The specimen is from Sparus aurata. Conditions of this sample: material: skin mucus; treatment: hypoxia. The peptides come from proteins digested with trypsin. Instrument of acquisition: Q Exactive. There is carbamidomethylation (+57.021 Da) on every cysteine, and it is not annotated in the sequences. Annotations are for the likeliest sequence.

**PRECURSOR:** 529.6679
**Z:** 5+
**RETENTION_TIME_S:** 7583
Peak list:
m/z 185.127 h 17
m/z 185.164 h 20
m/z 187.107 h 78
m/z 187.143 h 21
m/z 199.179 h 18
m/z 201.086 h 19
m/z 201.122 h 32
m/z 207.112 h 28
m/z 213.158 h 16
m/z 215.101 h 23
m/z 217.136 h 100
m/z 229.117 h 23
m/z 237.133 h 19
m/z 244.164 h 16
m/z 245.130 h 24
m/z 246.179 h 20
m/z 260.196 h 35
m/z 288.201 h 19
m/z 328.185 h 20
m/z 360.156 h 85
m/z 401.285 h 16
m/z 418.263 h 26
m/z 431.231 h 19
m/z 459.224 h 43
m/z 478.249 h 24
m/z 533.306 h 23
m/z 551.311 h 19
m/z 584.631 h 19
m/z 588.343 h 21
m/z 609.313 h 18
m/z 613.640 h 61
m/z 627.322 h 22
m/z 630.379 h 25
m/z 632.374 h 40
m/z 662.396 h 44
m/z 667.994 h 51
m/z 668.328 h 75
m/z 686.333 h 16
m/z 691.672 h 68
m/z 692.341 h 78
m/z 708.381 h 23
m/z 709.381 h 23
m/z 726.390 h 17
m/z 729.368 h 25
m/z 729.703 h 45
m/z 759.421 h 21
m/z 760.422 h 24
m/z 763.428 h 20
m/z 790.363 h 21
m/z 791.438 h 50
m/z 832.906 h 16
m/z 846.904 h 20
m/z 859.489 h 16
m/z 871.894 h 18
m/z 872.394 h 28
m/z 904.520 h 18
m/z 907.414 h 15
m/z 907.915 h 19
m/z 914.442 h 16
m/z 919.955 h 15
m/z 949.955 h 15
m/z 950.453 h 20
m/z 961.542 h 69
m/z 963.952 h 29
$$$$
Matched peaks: 260.20 = y2 +LK, 418.26 = y4 +SA, 478.25 = y8^2, 584.63 = y14^3, 919.96 = y15^2 +S, 613.64 = y15^3, 667.99 = y16^3 +Y, 691.67 = y17^3 +A, 729.37 = y18^3 +I, 245.13 = b2 +MI, 360.16 = b3 +D, 459.22 = b4 +V, 201.12 = y4-NH3^2, 217.14 = a2, 431.23 = a4, 328.19 = internal-IDV, 668.33 = y16^3 M+1, 729.70 = y18^3 M+1
Top hit: MIDVIAYSWRVPEEERHDSALK (good)
Modified residues: none; Elemental formula: C117H182N32O36S; Calculated monoisotopic mass: 2643.3115 Da; Precursor mass error: -3.2 ppm; Intensity explained: 40%; Bond coverage: 10 of 21; Protein: Glutathione S-transferase rho (LOC115579343, A0A671U158); Location: 184-205; Species: Sparus aurata; Measured neutral mass: 2643.303 Da; Residues the ladder does not order: M1-I2, W9-E14, E15-D18, S19-A20, L21-K22